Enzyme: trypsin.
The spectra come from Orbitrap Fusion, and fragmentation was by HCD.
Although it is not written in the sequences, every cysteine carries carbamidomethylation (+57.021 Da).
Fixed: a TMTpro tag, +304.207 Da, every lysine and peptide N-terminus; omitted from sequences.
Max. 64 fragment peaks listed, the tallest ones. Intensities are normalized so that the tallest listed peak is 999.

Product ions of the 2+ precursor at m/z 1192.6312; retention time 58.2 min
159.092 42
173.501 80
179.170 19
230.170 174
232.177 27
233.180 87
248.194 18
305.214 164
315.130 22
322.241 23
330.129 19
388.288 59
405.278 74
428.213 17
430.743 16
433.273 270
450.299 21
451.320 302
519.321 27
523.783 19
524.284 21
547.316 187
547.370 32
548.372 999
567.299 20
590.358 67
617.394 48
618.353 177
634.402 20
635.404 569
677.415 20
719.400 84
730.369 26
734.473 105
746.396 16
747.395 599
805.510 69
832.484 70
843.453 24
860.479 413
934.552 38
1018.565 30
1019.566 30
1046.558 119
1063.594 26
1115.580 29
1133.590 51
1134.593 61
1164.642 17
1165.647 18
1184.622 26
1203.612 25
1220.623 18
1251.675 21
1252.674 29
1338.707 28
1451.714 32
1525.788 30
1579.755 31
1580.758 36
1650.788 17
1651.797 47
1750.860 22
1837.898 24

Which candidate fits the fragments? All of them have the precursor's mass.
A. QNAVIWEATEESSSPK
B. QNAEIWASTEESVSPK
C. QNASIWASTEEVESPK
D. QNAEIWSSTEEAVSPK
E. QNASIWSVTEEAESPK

Option D: QNAEIWSSTEEAVSPK. b and y ions with a match: 6 for A, 12 for B, 6 for C, 20 for D and 6 for E.

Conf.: 99%
Annotated peaks: 451.320 -> y1, 548.372 -> y2, 635.404 -> y3, 734.473 -> y4, 805.510 -> y5, 934.552 -> y6, 1063.594 -> y7, 1164.642 -> y8, 1251.675 -> y9, 1338.707 -> y10, 433.273 -> b1, 547.316 -> b2, 618.353 -> b3, 747.395 -> b4, 860.479 -> b5, 1046.558 -> b6, 1133.590 -> b7, 1220.623 -> b8, 1579.755 -> b11, 1650.788 -> b12, 617.394 -> y3-H2O, 730.369 -> b4-NH3, 843.453 -> b5-NH3, 1115.580 -> b7-H2O, 405.278 -> a1, 519.321 -> a2, 590.358 -> a3, 719.400 -> a4, 832.484 -> a5, 1018.565 -> a6, 315.130 -> internal-NAE, 330.129 -> internal-EEA, 428.213 -> internal-NAEI, 159.092 -> imm W, 305.214 -> intact tag, 1019.566 -> a6+i, 1134.593 -> b7+i, 1165.647 -> y8+i, 1252.674 -> y9+i, 1580.758 -> b11+i